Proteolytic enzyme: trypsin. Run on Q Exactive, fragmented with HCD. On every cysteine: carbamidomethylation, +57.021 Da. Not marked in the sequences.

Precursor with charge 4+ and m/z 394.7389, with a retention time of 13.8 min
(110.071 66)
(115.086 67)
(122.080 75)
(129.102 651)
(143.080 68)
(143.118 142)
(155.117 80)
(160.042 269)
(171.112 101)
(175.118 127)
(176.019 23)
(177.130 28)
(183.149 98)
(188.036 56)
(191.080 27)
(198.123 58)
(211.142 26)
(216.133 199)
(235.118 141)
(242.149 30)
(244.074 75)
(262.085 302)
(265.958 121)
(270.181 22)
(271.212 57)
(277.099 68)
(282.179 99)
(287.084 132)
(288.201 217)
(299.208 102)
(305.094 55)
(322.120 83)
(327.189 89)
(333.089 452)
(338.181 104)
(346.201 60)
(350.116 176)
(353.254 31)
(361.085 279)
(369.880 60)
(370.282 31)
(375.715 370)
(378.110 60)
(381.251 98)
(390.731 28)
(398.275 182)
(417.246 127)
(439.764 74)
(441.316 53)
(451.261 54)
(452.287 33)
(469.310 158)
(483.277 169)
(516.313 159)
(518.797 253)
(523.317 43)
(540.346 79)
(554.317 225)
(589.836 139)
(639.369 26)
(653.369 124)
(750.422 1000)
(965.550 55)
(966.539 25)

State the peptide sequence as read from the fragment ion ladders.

Precursor record: m/z 394.7389 | charge 4+ | neutral mass 1574.926 Da.

y ladder, read from the C-terminal end, beginning with water plus a proton (19.018):
y1 175.118: +156.100 = R
y2 288.201: +113.083 = L/I
y3 417.246: +129.045 = E
y4 516.313: +99.067 = V
y5 653.369: +137.056 = H
y6 750.422: +97.053 = P
y8 965.550: +215.128 = a gap that may be K + S (this step gives no order)
From the last y ion to the intact peptide (MH+): 610.38 = residues not identified by this step

Reading from the N-terminal end, the b series starts at a proton (1.007):
b(n) 299.208: +298.201 = residues not identified by this step
b(n) 398.275: +99.067 = V
b(n) 469.310: +71.035 = A
b(n) 540.346: +71.036 = A

b 540.346 plus y 965.550 differs from the neutral mass plus two protons by 71.05 = A

The steps fix <298.201>VAAA<215.128>PHVELR, where a mass stands for residues that they leave open. Mass does not tell L from I, so L stands for either.

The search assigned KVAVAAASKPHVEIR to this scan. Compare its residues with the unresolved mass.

- KVA: calculated 298.200, observed 298.201
- SK: calculated 215.127, observed 215.128
Calculated mass 1574.926 Da; observed 1574.926 Da.

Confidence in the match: high
Fragment ions: y1 = 175.118 | y2 = 288.201 | y3 = 417.246 | y4 = 516.313 | y5 = 653.369 | y5^2 = 327.189 | y6 = 750.422 | y6^2 = 375.715 | y7^2 = 439.764 | y8 = 965.550 | y8^2 = 483.277 | y9^2 = 518.797 | y9^3 = 346.201 | y10^2 = 554.317 | y10^3 = 369.880 | y11^2 = 589.836 | y12^2 = 639.369 | b3 = 299.208 | b4 = 398.275 | b5 = 469.310 | b6 = 540.346 | b2-17 = 211.142 | b3-17 = 282.179 | b4-17 = 381.251 | b5-17 = 452.287 | b6-17 = 523.317 | a3 = 271.212 | a4 = 370.282 | a5 = 441.316 | int(AA-28) = 115.086 | int(AA) = 143.080 | int(VA-28) = 143.118 | int(VA) = 171.112 | int(SK-18) = 198.123 | int(SK) = 216.133 | int(PH) = 235.118 | int(AVA) = 242.149 | int(VAV) = 270.181 | imm(H) = 110.071